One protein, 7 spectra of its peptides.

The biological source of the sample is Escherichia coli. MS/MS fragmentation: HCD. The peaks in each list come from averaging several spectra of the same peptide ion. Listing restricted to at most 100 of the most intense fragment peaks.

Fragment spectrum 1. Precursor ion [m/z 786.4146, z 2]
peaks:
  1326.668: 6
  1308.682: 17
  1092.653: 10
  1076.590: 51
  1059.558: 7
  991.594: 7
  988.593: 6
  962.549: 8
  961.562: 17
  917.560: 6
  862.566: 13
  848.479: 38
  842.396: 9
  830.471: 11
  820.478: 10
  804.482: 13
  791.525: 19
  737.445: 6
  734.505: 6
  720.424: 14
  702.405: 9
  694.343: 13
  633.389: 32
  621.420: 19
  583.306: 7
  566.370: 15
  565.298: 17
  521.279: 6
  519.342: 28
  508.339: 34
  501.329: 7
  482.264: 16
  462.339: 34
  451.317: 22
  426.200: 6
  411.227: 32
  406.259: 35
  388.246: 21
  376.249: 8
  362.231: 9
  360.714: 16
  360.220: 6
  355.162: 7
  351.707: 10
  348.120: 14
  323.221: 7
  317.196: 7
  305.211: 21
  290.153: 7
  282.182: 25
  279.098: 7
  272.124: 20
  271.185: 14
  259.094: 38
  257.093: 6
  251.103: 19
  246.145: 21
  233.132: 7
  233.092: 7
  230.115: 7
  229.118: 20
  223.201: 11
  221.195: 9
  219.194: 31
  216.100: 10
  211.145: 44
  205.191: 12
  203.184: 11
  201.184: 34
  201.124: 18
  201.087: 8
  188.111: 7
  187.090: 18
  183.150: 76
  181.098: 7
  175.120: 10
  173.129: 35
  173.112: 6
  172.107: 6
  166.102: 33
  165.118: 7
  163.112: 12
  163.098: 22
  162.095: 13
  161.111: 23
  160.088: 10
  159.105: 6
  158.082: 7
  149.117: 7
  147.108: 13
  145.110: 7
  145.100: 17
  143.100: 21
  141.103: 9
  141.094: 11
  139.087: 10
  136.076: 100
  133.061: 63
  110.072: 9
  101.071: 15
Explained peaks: immonium Q = 101.071 | y1 = 133.061 | immonium Y = 136.076 | y2-NH3 = 229.118 | y2 = 246.145 | cleaved tag = 305.211 | b1 = 406.259 | b2-H2O = 501.329 | b2 = 519.342 | b3 = 633.389 | b4-H2O = 702.405 | b4 = 720.424 | a5 = 820.478 | b5-H2O = 830.471 | b5 = 848.479 | b6 = 961.562 | b6 13C = 962.549 | b7-NH3 = 1059.558 | b7 = 1076.590 | b9-H2O = 1308.682
ID: [iTRAQ8plex]-TINSQLDYSLN
Conf.: high, 99%

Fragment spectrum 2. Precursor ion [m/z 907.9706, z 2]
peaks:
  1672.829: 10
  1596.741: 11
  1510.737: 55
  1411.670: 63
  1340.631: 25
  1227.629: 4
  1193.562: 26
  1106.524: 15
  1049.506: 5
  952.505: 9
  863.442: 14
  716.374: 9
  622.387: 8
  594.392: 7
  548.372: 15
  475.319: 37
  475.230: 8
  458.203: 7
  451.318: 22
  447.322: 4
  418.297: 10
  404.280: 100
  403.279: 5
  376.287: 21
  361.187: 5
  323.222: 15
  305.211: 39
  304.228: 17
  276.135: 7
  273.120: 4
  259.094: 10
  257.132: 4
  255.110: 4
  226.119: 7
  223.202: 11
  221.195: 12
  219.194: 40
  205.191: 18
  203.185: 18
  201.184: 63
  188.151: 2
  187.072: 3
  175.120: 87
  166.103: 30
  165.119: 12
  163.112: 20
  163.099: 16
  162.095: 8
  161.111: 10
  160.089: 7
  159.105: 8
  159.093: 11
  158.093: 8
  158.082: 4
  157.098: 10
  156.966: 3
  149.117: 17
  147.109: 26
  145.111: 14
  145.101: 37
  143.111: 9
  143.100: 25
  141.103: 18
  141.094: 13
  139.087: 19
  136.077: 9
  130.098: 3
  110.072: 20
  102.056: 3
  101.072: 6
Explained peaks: immonium Q = 101.072 | immonium E = 102.056 | y1-NH3 = 158.093 | y1 = 175.120 | y2-NH3 = 273.120 | cleaved tag = 305.211 | y3 = 361.187 | a1 = 376.287 | b1 = 404.280 | a2 = 447.322 | y4-NH3 = 458.203 | y4 = 475.230 | b2 = 475.319 | a3 = 594.392 | b3 = 622.387 | y6 = 716.374 | y7 = 863.442 | b7 = 952.505 | y9 = 1049.506 | y10 = 1106.524 | y11 = 1193.562 | b9 = 1227.629 | y12 = 1340.631 | y13 = 1411.670
ID: [iTRAQ8plex]-VAFSGGEFQLNADR
Conf.: high, 99%

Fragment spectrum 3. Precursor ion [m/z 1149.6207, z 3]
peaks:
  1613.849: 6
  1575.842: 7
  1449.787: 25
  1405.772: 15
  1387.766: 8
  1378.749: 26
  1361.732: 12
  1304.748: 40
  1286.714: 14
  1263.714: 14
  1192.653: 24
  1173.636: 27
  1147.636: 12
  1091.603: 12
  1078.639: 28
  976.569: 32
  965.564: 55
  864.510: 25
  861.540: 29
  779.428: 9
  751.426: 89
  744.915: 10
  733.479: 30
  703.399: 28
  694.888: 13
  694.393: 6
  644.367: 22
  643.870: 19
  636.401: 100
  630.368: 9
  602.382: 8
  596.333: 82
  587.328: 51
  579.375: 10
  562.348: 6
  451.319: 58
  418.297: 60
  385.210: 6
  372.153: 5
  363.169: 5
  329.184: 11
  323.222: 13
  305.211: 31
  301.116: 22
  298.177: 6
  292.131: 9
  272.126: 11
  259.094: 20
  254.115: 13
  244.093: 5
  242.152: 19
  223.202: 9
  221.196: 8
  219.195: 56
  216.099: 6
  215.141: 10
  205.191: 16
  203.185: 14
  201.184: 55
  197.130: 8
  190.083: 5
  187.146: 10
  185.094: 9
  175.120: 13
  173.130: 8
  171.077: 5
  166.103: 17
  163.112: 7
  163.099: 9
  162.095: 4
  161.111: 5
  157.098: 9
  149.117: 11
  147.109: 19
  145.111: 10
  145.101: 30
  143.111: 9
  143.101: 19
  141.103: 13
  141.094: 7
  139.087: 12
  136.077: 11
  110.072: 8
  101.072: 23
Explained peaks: immonium Q = 101.072 | immonium Y = 136.077 | internal-TL-CO = 187.146 | internal-TL-H2O = 197.130 | internal-TL = 215.141 | internal-NT = 216.099 | internal-LQ = 242.152 | internal-QD = 244.093 | internal-QY = 292.131 | internal-N[Deamidated]GQ = 301.116 | cleaved tag = 305.211 | internal-NTI = 329.184 | internal-QYA = 363.169 | internal-AN[Deamidated]GQ = 372.153 | b1 = 418.297 | y1 = 451.319 | y2-NH3 = 562.348 | y2 = 579.375 | b3-H2O = 602.382 | y3 = 636.401 | b4 = 733.479 | y4 = 751.426 | b5 = 861.540 | y5 = 864.510 | y6 = 965.564 | b6 = 976.569 | y7 = 1078.639 | b8-H2O = 1173.636 | y9 = 1263.714 | b9-H2O = 1286.714 | b9 = 1304.748 | y10-NH3 = 1361.732 | y10 = 1378.749 | b10-H2O = 1387.766 | b10 = 1405.772 | y11 = 1449.787 | b12-H2O = 1575.842
ID: [iTRAQ8plex]-LTTLQDNTITTSLQYAN[Deamidated]GQITLN[Deamidated]GQK[iTRAQ8plex]
Conf.: high, 99%

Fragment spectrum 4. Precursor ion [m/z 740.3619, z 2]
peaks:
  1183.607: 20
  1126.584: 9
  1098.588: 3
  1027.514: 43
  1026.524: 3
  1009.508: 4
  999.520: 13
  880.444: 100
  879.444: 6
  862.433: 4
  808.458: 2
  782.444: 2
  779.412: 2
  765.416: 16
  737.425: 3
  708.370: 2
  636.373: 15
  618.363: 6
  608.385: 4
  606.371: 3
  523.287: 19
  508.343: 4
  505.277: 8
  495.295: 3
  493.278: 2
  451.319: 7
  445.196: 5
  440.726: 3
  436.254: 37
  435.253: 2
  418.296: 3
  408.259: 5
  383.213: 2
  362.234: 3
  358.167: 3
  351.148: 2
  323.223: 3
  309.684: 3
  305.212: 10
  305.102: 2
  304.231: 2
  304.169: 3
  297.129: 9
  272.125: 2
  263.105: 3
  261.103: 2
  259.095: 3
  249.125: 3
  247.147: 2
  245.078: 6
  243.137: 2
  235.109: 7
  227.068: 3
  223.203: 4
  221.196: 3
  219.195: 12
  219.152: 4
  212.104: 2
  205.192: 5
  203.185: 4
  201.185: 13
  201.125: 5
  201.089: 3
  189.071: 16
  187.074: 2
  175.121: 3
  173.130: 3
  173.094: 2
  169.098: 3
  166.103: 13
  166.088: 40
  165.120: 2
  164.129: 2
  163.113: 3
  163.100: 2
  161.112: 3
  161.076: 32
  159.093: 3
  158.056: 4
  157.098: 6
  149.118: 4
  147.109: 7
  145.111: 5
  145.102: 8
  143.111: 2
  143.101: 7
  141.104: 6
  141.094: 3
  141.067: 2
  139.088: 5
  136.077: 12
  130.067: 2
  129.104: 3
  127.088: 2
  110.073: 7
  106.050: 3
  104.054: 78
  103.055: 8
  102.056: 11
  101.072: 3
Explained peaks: immonium E = 102.056 | immonium M = 104.054 | internal-VG-CO = 129.104 | internal-VG = 157.098 | internal-GM-CO = 161.076 | y1 = 166.088 | internal-SL-CO = 173.130 | internal-GM = 189.071 | internal-SL = 201.125 | internal-FV-CO = 219.152 | internal-ED-H2O = 227.068 | internal-DF-CO = 235.109 | internal-LE = 243.137 | internal-ED = 245.078 | internal-FV = 247.147 | internal-DF = 263.105 | y2 = 297.129 | internal-FVG = 304.169 | cleaved tag = 305.212 | internal-LED = 358.167 | a1 = 408.259 | b1 = 436.254 | internal-SLED = 445.196 | a2 = 495.295 | b2-H2O = 505.277 | b2 = 523.287 | a3 = 608.385 | b3-H2O = 618.363 | b3 = 636.373 | a4 = 737.425 | b4 = 765.416 | b5-H2O = 862.433 | b5 = 880.444 | a6 = 999.520 | b6-H2O = 1009.508 | b6 = 1027.514 | a7 = 1098.588 | b7 = 1126.584 | b8 = 1183.607
ID: [iTRAQ8plex]-MSLEDFVGMF
Conf.: high, 99%

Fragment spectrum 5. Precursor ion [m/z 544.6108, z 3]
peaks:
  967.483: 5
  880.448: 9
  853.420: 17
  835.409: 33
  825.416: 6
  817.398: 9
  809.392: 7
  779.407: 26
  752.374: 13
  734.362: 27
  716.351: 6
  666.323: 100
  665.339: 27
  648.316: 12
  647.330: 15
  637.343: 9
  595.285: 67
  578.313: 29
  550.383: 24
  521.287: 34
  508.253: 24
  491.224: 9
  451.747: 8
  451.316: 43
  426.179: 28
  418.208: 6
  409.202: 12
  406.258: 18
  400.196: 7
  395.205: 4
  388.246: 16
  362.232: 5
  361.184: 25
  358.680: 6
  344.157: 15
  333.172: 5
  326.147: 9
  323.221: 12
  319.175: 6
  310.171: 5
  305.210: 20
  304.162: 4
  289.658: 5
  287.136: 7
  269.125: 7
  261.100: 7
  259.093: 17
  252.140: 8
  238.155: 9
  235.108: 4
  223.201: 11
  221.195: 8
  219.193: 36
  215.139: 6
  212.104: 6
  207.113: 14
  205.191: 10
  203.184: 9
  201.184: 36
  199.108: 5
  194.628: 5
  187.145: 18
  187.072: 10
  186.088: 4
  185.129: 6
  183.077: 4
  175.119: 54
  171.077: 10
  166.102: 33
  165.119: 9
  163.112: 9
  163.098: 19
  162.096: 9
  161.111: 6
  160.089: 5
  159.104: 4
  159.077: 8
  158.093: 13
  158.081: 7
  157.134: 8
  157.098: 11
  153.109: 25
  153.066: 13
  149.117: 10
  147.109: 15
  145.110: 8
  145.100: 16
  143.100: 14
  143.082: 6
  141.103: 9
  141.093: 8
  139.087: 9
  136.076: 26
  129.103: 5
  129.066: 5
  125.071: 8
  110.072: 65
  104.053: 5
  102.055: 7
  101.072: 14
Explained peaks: immonium E = 102.055 | y1-NH3 = 158.093 | y1 = 175.119 | y2-NH3 = 287.136 | y2 = 304.162 | cleaved tag = 305.210 | y3-NH3 = 344.157 | y3 = 361.184 | b1 = 406.258 | y4-NH3 = 491.224 | y4 = 508.253 | b2 = 521.287 | b3 = 578.313 | y5 = 595.285 | a4 = 637.343 | b4-H2O = 647.330 | y6-H2O = 648.316 | b4 = 665.339 | y6 = 666.323 | b5-H2O = 734.362 | b5 = 752.374 | y7 = 779.407 | a6 = 825.416 | b6-H2O = 835.409 | b6 = 853.420 | y8 = 880.448 | y9 = 967.483
ID: [iTRAQ8plex]-TDGSSTLASFGER
Conf.: high, 99%

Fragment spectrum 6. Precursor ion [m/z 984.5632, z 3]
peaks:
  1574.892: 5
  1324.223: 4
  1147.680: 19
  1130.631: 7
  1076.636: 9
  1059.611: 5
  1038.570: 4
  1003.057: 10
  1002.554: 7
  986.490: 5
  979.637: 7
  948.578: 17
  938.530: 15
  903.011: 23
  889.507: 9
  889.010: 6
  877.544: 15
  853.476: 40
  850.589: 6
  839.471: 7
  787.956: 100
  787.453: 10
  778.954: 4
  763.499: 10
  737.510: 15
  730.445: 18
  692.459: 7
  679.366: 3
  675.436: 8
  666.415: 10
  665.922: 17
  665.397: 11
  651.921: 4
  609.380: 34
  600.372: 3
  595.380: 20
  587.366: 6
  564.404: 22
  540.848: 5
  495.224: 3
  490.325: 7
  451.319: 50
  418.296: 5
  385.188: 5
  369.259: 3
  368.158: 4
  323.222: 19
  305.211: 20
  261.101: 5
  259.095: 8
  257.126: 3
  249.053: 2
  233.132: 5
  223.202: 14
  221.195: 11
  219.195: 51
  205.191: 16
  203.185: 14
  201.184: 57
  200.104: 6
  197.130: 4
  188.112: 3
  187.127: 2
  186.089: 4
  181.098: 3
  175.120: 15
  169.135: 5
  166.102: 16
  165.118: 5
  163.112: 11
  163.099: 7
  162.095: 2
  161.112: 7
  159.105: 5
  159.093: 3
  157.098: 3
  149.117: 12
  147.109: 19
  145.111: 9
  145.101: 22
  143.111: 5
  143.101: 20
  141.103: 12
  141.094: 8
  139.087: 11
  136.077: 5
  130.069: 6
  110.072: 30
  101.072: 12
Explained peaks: immonium Q = 101.072 | immonium H = 110.072 | internal-AN = 186.089 | internal-AQ = 200.104 | internal-ANA = 257.126 | cleaved tag = 305.211 | internal-ETH = 368.158 | b1++ = 369.259 | internal-AQAN = 385.188 | y1 = 451.319 | b3++ = 490.325 | internal-HLED = 495.224 | b4++ = 540.848 | y2 = 564.404 | b5-H2O++ = 600.372 | b5++ = 609.380 | b6++ = 665.922 | b6++ 13C = 666.415 | y3-NH3 = 675.436 | y3 = 692.459 | b7++ = 730.445 | b1 = 737.510 | y4 = 763.499 | b8-H2O++ = 778.954 | b8++ = 787.956 | b2 = 850.589 | b9++ = 853.476 | y5 = 877.544 | b10++ = 903.011 | b11++ = 938.530 | y6 = 948.578 | b3 = 979.637 | b12++ = 1002.554 | b12++ 13C = 1003.057 | y7-NH3 = 1059.611 | y7 = 1076.636 | b15++ = 1130.631 | y8 = 1147.680 | b8 = 1574.892
ID: [iTRAQ8plex]-K[iTRAQ8plex]IETHLEDMVAQANAQLK[iTRAQ8plex]
Conf.: high, 99%

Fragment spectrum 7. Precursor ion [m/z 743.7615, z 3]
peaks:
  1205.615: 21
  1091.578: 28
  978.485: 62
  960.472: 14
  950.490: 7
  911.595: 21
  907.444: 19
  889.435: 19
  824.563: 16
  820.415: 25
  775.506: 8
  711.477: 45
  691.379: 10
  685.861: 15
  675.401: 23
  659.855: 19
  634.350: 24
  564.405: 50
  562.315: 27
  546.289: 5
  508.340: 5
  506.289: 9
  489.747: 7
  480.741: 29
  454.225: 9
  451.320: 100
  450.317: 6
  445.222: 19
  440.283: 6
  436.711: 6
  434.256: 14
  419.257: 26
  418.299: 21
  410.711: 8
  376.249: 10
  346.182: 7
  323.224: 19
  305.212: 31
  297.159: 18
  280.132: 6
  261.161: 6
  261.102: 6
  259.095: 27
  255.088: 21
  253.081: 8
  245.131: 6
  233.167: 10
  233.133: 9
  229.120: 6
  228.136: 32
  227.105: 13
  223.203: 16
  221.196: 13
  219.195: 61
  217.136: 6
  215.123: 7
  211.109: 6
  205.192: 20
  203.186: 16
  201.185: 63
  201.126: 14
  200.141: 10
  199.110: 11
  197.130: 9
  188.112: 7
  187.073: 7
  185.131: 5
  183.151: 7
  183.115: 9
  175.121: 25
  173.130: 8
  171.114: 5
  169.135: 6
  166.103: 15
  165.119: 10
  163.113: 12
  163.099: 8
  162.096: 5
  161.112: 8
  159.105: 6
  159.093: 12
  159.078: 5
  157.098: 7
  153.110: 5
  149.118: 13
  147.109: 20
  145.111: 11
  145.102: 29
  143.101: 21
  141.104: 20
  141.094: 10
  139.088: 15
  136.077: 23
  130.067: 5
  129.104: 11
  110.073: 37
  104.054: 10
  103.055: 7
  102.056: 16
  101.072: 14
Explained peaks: immonium Q = 101.072 | immonium E = 102.056 | cleaved tag = 305.212 | b1 = 419.257 | y1 = 451.320 | b2 = 506.289 | y2 = 564.405 | b3 = 634.350 | b4 = 691.379 | y3 = 711.477 | b5 = 820.415 | y4 = 824.563 | b6-H2O = 889.435 | b6 = 907.444 | y5 = 911.595 | a7 = 950.490 | b7-H2O = 960.472 | b7 = 978.485 | b8 = 1091.578 | b9 = 1205.615
ID: [iTRAQ8plex]-NSQGESALNLSLFLK[iTRAQ8plex]
Conf.: high, 99%

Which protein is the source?
Protein YdgA (ydgA, P77804).

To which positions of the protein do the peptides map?
KIETHLEDMVAQANAQLK (28-45), VAFSGGEFQLNADR (171-184), TDGSSTLASFGER (219-231), TINSQLDYSLN (271-281), NSQGESALNLSLFLK (365-379), LTTLQDNTITTSLQYANGQITLNGQK (451-476), MSLEDFVGMF (477-486).

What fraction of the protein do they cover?
21% (107 of 502 residues).